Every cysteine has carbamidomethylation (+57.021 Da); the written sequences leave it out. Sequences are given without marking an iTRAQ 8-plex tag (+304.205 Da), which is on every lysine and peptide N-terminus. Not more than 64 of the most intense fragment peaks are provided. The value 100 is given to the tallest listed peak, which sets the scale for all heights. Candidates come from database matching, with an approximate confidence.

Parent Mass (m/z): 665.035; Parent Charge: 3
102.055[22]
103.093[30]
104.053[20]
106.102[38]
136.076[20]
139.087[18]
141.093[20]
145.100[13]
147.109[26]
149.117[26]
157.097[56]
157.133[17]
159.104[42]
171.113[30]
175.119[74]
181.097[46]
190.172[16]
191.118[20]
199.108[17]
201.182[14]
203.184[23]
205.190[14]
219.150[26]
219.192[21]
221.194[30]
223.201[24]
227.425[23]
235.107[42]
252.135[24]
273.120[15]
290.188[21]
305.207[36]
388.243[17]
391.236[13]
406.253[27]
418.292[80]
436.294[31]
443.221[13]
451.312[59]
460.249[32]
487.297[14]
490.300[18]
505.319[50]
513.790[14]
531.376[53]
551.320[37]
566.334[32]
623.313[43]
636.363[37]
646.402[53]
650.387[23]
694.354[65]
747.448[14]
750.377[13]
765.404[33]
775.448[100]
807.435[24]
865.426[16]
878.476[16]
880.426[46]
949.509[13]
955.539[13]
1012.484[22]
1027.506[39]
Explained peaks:
- 175.119: y1 +R
- 460.249: y4 +GLD
- 623.313: y5 +Y
- 694.354: y6 +A
- 807.435: y7 +I
- 878.476: y8 +A
- 949.509: y9 +A
- 418.292: b1 +I
- 531.376: b2 +I
- 646.402: b3 +N(+0.98)
- 775.448: b4 +E
- 273.120: y2-NH3
- 443.221: y4-NH3
- 955.539: b6-H2O
- 747.448: a4
- 102.055: Imm-E
- 136.076: Imm-Y
Best candidate: IIN(+0.98)EPTAAAIAYGLDR
ID confidence: confident
Lower-ranked matches: -
Elemental formula: C82[13C]7H145N22[15N]O28; Measured neutral mass: 1992.083 Da; Stretches of unproven order: P5-A7, G13-D15

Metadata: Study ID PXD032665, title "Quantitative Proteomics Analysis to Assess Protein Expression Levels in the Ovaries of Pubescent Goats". Derived from Capra hircus. Recorded for this sample: strain: Anhui white goat; material: ovary; itraq mix: prepubertal and pubertal ovaries. Protein cleavage by trypsin. MS/MS acquired on Q Exactive HF.